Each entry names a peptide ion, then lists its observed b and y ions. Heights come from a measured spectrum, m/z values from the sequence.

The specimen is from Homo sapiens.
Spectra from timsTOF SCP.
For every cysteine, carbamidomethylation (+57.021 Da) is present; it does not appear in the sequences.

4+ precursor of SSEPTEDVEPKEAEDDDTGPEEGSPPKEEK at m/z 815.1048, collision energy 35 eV
<pre>
m/z=304.114 abundance=44 annotation=b3
m/z=364.203 abundance=69 annotation=y6++
m/z=727.398 abundance=76 annotation=y6
m/z=750.347 abundance=100 annotation=y14++
m/z=814.430 abundance=62 annotation=y7
m/z=871.452 abundance=49 annotation=y8
m/z=929.895 abundance=69 annotation=y17++
m/z=1000.495 abundance=65 annotation=y9
</pre>

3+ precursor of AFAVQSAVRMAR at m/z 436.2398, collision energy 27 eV
<pre>
m/z=377.197 abundance=41 annotation=y3
m/z=459.751 abundance=86 annotation=y8++
m/z=509.285 abundance=46 annotation=y9++
m/z=544.803 abundance=100 annotation=y10++
m/z=618.338 abundance=82 annotation=y11++
m/z=774.414 abundance=29 annotation=b8
m/z=1061.556 abundance=27 annotation=b10
</pre>

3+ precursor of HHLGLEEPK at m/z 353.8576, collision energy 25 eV
<pre>
m/z=244.166 abundance=92 annotation=y2
m/z=445.231 abundance=100 annotation=b4
m/z=502.251 abundance=56 annotation=y4
m/z=615.335 abundance=72 annotation=y5
m/z=687.357 abundance=60 annotation=b6
</pre>

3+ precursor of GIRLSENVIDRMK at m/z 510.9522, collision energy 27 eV
<pre>
m/z=381.221 abundance=100 annotation=y6++
m/z=385.711 abundance=64 annotation=b7++
m/z=434.254 abundance=62 annotation=y3
m/z=527.330 abundance=58 annotation=b5
m/z=549.281 abundance=68 annotation=y4
m/z=549.301 abundance=46 annotation=b10++
m/z=627.352 abundance=54 annotation=b11++
m/z=656.373 abundance=44 annotation=b6
m/z=662.365 abundance=57 annotation=y5
m/z=692.872 abundance=87 annotation=b12++
m/z=761.434 abundance=54 annotation=y6
m/z=770.416 abundance=46 annotation=b7
m/z=869.484 abundance=12 annotation=b8
m/z=875.477 abundance=26 annotation=y7
</pre>

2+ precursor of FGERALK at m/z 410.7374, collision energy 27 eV
<pre>
m/z=331.234 abundance=23 annotation=y3
m/z=334.140 abundance=52 annotation=b3
m/z=487.335 abundance=64 annotation=y4
m/z=490.241 abundance=41 annotation=b4
m/z=561.278 abundance=51 annotation=b5
m/z=616.378 abundance=44 annotation=y5
m/z=673.399 abundance=100 annotation=y6
m/z=674.362 abundance=34 annotation=b6
</pre>

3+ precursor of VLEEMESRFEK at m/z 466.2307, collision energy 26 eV
<pre>
m/z=342.202 abundance=55 annotation=b3
m/z=398.203 abundance=28 annotation=y6++
m/z=423.224 abundance=27 annotation=y3
m/z=463.724 abundance=77 annotation=y7++
m/z=528.245 abundance=29 annotation=y8++
m/z=592.766 abundance=100 annotation=y9++
m/z=649.308 abundance=40 annotation=y10++
m/z=666.357 abundance=19 annotation=y5
m/z=795.400 abundance=18 annotation=y6
m/z=926.440 abundance=30 annotation=y7
m/z=1055.483 abundance=27 annotation=y8
m/z=1184.525 abundance=14 annotation=y9
</pre>

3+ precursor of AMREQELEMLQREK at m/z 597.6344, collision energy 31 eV
<pre>
m/z=337.203 abundance=100 annotation=y5++
m/z=402.723 abundance=98 annotation=y6++
m/z=432.257 abundance=50 annotation=y3
m/z=488.229 abundance=26 annotation=b4
m/z=560.315 abundance=71 annotation=y4
m/z=616.287 abundance=37 annotation=b5
m/z=616.294 abundance=38 annotation=b10++
m/z=673.399 abundance=59 annotation=y5
m/z=745.330 abundance=67 annotation=b6
m/z=794.909 abundance=63 annotation=y12++
m/z=804.440 abundance=68 annotation=y6
m/z=933.482 abundance=31 annotation=y7
</pre>

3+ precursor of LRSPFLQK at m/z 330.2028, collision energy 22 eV
<pre>
m/z=275.171 abundance=38 annotation=y2
m/z=357.224 abundance=44 annotation=b3
m/z=388.255 abundance=100 annotation=y3
m/z=438.259 abundance=60 annotation=y7++
m/z=535.324 abundance=38 annotation=y4
m/z=601.346 abundance=25 annotation=b5
</pre>

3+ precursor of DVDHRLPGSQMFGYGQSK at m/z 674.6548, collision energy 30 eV
<pre>
m/z=234.145 abundance=45 annotation=y2
m/z=368.690 abundance=100 annotation=b6++
m/z=419.225 abundance=80 annotation=y4
m/z=553.273 abundance=75 annotation=b10++
m/z=618.793 abundance=81 annotation=b11++
m/z=623.290 abundance=44 annotation=b5
m/z=639.310 abundance=32 annotation=y6
m/z=692.327 abundance=58 annotation=b12++
m/z=720.838 abundance=89 annotation=b13++
m/z=736.374 abundance=46 annotation=b6
m/z=778.388 abundance=16 annotation=y14++
m/z=786.378 abundance=72 annotation=y7
m/z=802.370 abundance=88 annotation=b14++
m/z=830.880 abundance=38 annotation=b15++
m/z=904.431 abundance=64 annotation=y16++
</pre>

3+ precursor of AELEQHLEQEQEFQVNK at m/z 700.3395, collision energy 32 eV
<pre>
m/z=261.156 abundance=36 annotation=y2
m/z=314.171 abundance=49 annotation=b3
m/z=354.669 abundance=35 annotation=b6++
m/z=360.224 abundance=34 annotation=y3
m/z=446.730 abundance=67 annotation=y7++
m/z=488.283 abundance=68 annotation=y4
m/z=511.251 abundance=60 annotation=y8++
m/z=539.762 abundance=53 annotation=b9++
m/z=571.272 abundance=19 annotation=b5
m/z=575.280 abundance=37 annotation=y9++
m/z=604.283 abundance=35 annotation=b10++
m/z=635.351 abundance=27 annotation=y5
m/z=668.312 abundance=37 annotation=b11++
m/z=696.344 abundance=67 annotation=y11++
m/z=708.331 abundance=12 annotation=b6
m/z=732.834 abundance=19 annotation=b12++
m/z=764.394 abundance=22 annotation=y6
m/z=764.873 abundance=35 annotation=y12++
m/z=821.415 abundance=25 annotation=b7
m/z=828.902 abundance=44 annotation=y13++
m/z=870.397 abundance=39 annotation=b14++
m/z=892.452 abundance=24 annotation=y7
m/z=893.424 abundance=49 annotation=y14++
m/z=919.931 abundance=26 annotation=b15++
m/z=949.966 abundance=44 annotation=y15++
m/z=950.458 abundance=100 annotation=b8
m/z=1014.487 abundance=35 annotation=y16++
m/z=1021.495 abundance=33 annotation=y8
m/z=1078.516 abundance=13 annotation=b9
m/z=1149.553 abundance=24 annotation=y9
m/z=1207.559 abundance=17 annotation=b10
m/z=1278.596 abundance=4 annotation=y10
m/z=1611.729 abundance=26 annotation=b13
</pre>

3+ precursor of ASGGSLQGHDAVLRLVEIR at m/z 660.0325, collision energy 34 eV
<pre>
m/z=288.203 abundance=50 annotation=y2
m/z=360.151 abundance=31 annotation=b5
m/z=473.235 abundance=48 annotation=b6
m/z=499.329 abundance=61 annotation=y8++
m/z=516.314 abundance=13 annotation=y4
m/z=534.848 abundance=42 annotation=y9++
m/z=592.362 abundance=65 annotation=y10++
m/z=601.294 abundance=58 annotation=b7
m/z=629.398 abundance=45 annotation=y5
m/z=658.315 abundance=36 annotation=b8
m/z=660.891 abundance=36 annotation=y11++
m/z=689.402 abundance=65 annotation=y12++
m/z=753.431 abundance=76 annotation=y13++
m/z=809.973 abundance=52 annotation=y14++
m/z=845.947 abundance=22 annotation=b17++
m/z=902.489 abundance=31 annotation=b18++
m/z=910.510 abundance=100 annotation=y17++
m/z=1068.689 abundance=34 annotation=y9
</pre>

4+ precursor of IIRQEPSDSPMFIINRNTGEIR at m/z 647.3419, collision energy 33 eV
<pre>
m/z=288.203 abundance=30 annotation=y2
m/z=320.692 abundance=22 annotation=b5++
m/z=383.277 abundance=16 annotation=b3
m/z=412.735 abundance=38 annotation=b7++
m/z=470.248 abundance=46 annotation=b8++
m/z=474.267 abundance=21 annotation=y4
m/z=480.254 abundance=40 annotation=y8++
m/z=511.335 abundance=26 annotation=b4
m/z=513.764 abundance=39 annotation=b9++
m/z=536.797 abundance=47 annotation=y9++
m/z=562.291 abundance=29 annotation=b10++
m/z=575.315 abundance=15 annotation=y5
m/z=593.339 abundance=37 annotation=y10++
m/z=640.378 abundance=71 annotation=b5
m/z=666.873 abundance=100 annotation=y11++
m/z=689.358 abundance=16 annotation=y6
m/z=732.393 abundance=39 annotation=y12++
m/z=780.919 abundance=90 annotation=y13++
m/z=824.435 abundance=29 annotation=y14++
m/z=824.462 abundance=18 annotation=b7
m/z=881.949 abundance=28 annotation=y15++
m/z=925.465 abundance=15 annotation=y16++
m/z=939.489 abundance=36 annotation=b8
m/z=1026.521 abundance=20 annotation=b9
m/z=1038.513 abundance=17 annotation=y18++
</pre>

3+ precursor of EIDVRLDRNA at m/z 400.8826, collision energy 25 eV
<pre>
m/z=360.199 abundance=66 annotation=y3
m/z=372.709 abundance=100 annotation=y6++
m/z=422.243 abundance=80 annotation=y7++
m/z=479.757 abundance=66 annotation=y8++
m/z=588.310 abundance=14 annotation=y5
</pre>

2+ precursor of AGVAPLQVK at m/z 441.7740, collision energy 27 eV
<pre>
m/z=228.134 abundance=26 annotation=b3
m/z=246.181 abundance=38 annotation=y2
m/z=299.171 abundance=42 annotation=b4
m/z=374.240 abundance=33 annotation=y3
m/z=487.324 abundance=31 annotation=y4
m/z=509.308 abundance=31 annotation=b6
m/z=584.377 abundance=100 annotation=y5
m/z=655.414 abundance=86 annotation=y6
m/z=754.482 abundance=43 annotation=y7
m/z=811.504 abundance=16 annotation=y8
</pre>